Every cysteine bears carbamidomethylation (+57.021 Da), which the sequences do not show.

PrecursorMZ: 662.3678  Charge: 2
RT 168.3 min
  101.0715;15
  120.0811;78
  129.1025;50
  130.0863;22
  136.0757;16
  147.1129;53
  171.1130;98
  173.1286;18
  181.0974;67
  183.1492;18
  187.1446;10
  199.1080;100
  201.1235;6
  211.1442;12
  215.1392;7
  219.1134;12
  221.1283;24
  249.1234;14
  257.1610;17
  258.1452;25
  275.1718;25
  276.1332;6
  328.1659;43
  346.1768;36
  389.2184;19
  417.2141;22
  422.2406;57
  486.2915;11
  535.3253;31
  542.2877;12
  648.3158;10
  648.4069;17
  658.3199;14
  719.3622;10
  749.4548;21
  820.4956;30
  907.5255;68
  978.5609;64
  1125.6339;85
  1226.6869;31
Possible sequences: {"PTFASATLLFQK": "99%"}
PTMs: none
Organism: Homo sapiens
Precursor neutral mass: 1322.721 Da
Residues whose order the peaks leave open: none
Explained peaks: imm. Q = 101.0715; imm. F = 120.0811; y1-18 = 129.1025; y1-17 = 130.0863; y1 = 147.1129; a2 = 171.1130; b2-18 = 181.0974; int TL-28 = 187.1446; b2 = 199.1080; int TL = 215.1392; int FA = 219.1134; int TF-28 = 221.1283; int TF = 249.1234; y2-18 = 257.1610; y2-17 = 258.1452; y2 = 275.1718; int FQ = 276.1332; b3-18 = 328.1659; b3 = 346.1768; a4 = 389.2184; b4 = 417.2141; y3 = 422.2406; y4 = 535.3253; y5 = 648.4069; b7-18 = 658.3199; y6 = 749.4548; y7 = 820.4956; y8 = 907.5255; y9 = 978.5609; y10 = 1125.6339; y11 = 1226.6869

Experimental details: The sample derives from Homo sapiens. Conditions of this sample: method: Q Exactive, LC-MS/MS. Fragmentation used: HCD.